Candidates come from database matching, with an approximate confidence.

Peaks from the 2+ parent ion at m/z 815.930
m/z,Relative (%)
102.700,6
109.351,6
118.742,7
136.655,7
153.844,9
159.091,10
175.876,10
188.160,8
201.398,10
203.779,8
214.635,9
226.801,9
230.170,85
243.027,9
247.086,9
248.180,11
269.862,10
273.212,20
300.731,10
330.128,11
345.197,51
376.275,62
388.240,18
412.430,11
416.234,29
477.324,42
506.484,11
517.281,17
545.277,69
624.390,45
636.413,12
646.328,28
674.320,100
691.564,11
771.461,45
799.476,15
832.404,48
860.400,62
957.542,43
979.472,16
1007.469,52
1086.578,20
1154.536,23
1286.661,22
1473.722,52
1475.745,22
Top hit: (tmt)-DAEEWFFTK(tmt), 99%
Intensity explained: 76%
Bond coverage: 8 of 8
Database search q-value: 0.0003
Protein: Keratin, type I cytoskeletal 14 (KRT14, P02533)
Position in protein: 301-309
Organism: Homo sapiens
Neutral mass: 1629.845 Da
Order taken from the database: none
Fragment matches:
376.275 → y1 +K(tmt)
477.324 → y2 +T
624.390 → y3 +F
771.461 → y4 +F
957.542 → y5 +W
1086.578 → y6 +E
1286.661 → y8 +AE
345.197 → b1 +(tmt)-D
416.234 → b2 +A
545.277 → b3 +E
674.320 → b4 +E
860.400 → b5 +W
1007.469 → b6 +F
1154.536 → b7 +F
388.240 → a2
517.281 → a3
646.328 → a4
832.404 → a5
979.472 → a6
330.128 → internal-AEE
159.091 → Imm-W
230.170 → tag ion

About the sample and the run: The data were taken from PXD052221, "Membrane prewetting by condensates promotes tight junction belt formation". Sample from Canis lupus familiaris. Time-resolved APEX2 proximity proteomics of ZO-1 in MDCK-II cells after a calcium switch, to follow how tight junction composition changes during belt assembly. Samples are compared with the calcium-depleted state (time zero) using TMT10plex labelling. Sample details: strain: MDCK-II. Enzyme: trypsin. Mass spectrometer: Orbitrap Fusion Lumos.